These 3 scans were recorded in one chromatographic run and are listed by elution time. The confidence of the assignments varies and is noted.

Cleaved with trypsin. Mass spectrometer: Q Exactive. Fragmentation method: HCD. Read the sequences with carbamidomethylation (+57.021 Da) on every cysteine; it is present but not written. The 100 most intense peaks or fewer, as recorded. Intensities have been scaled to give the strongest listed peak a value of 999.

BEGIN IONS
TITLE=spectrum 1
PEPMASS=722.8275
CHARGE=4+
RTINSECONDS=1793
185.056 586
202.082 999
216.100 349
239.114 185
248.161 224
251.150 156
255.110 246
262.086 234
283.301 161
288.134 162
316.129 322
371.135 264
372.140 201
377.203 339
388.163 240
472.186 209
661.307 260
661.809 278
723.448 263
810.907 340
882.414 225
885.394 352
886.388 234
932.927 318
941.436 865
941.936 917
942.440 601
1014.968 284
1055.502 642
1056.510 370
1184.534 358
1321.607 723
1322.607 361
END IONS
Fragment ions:
- 185.06: b2-NH3
- 202.08: b2
- 239.11: HT internal
- 251.15: LH internal
- 262.09: TC internal
- 288.13: WE-CO internal
- 316.13: WE internal
- 371.14: b3-NH3
- 372.14: HN(-17.03)H internal
- 377.20: y3
- 388.16: b3
- 661.31: y11++
- 661.81: y11++ iso1
- 810.91: y14++
- 882.41: y15-NH3++
- 885.39: y7
- 932.93: y16-NH3++
- 941.44: y16++
- 941.94: y16++ iso1
- 942.44: y16++ iso2
- 1014.97: y17++
- 1055.50: y9
- 1056.51: y9 iso1
- 1184.53: y10
- 1321.61: y11
- 1322.61: y11 iso1
Likeliest peptide: SNWEAGNTFTCSVLHEGLHN(-17.03)HHTEK, probability 35%

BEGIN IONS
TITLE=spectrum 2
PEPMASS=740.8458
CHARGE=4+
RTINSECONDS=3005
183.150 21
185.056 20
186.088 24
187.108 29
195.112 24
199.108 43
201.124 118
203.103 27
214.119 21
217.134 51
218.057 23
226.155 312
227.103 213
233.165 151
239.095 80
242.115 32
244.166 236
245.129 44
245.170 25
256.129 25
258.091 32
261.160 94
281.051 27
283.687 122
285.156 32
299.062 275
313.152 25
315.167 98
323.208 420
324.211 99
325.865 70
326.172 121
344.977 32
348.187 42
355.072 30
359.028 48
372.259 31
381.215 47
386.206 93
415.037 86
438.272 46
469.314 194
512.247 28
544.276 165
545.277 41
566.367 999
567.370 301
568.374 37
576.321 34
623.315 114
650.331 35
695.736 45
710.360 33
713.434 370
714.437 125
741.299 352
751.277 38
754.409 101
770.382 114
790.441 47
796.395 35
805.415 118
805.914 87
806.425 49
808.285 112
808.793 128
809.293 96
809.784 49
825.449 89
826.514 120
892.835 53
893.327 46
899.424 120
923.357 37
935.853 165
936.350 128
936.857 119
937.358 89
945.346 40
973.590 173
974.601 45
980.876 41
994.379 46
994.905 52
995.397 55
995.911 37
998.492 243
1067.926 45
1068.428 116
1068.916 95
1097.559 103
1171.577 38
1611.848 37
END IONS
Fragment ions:
- 226.16: y2-H2O
- 244.17: y2
- 245.17: y2 iso1
- 283.69: y5++
- 323.21: PPK internal
- 324.21: PPK internal iso1
- 372.26: y3
- 469.31: y4
- 566.37: y5
- 567.37: y5 iso1
- 568.37: y5 iso2
- 713.43: y6
- 714.44: y6 iso1
- 805.42: y14++
- 805.91: y14++ iso1
- 808.29: b13++
- 808.79: b13++ iso1
- 809.29: b13++ iso2
- 826.51: y7
- 892.84: b15-NH3++
- 935.85: b16-H2O++
- 936.35: b16-H2O++ iso1
- 936.86: b16-H2O++ iso2
- 937.36: b16-H2O++ iso3
- 973.59: y8
- 974.60: y8 iso1
- 994.38: b17++
- 1067.93: b18++
Likeliest peptide: DCGCKPCICTVPEVSSVFIFPPKPK and a calcium ion in place of two protons (+37.947 Da), position not fixed by the fragments, probability 40%

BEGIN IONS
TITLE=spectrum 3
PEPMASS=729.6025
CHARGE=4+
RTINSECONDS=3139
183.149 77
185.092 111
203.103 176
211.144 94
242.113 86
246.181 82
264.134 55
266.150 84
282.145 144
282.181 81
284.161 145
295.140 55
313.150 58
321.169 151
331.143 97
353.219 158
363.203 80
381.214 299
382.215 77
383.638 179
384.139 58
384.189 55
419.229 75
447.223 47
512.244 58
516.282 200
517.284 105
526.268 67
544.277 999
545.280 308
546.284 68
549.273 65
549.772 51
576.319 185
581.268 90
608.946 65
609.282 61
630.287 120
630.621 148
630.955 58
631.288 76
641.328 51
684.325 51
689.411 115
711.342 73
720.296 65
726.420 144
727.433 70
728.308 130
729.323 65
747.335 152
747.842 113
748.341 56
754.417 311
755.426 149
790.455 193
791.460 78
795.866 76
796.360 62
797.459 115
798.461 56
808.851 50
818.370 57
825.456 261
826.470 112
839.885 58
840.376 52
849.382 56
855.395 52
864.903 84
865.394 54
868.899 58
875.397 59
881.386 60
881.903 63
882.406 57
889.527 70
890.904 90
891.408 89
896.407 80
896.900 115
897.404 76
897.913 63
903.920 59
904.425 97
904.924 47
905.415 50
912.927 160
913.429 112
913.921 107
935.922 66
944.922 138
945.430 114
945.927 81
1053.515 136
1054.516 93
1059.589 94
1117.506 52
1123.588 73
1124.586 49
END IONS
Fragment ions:
- 185.09: b2-H2O
- 203.10: b2
- 246.18: y2
- 282.15: b3-H2O
- 576.32: y5
- 689.41: y6
- 790.46: y7
- 791.46: y7 iso1
- 889.53: y8
- 896.41: y18-NH3++
Likeliest peptide: TTPPSVY(+79.97)PLAPGCGDTTGSSVTLGCLVK, probability 30%; else TTPPSVYPLAPGCGDT(+79.97)TGSSVTLGCLVK, probability 25%; else TTPPSVYPLAPGCGDTT(+79.97)GSSVTLGCLVK, probability 20%; else TTPPSVYPLAPGCGDTTGS(+79.97)SVTLGCLVK, probability 5%
The site of the modification is ambiguous.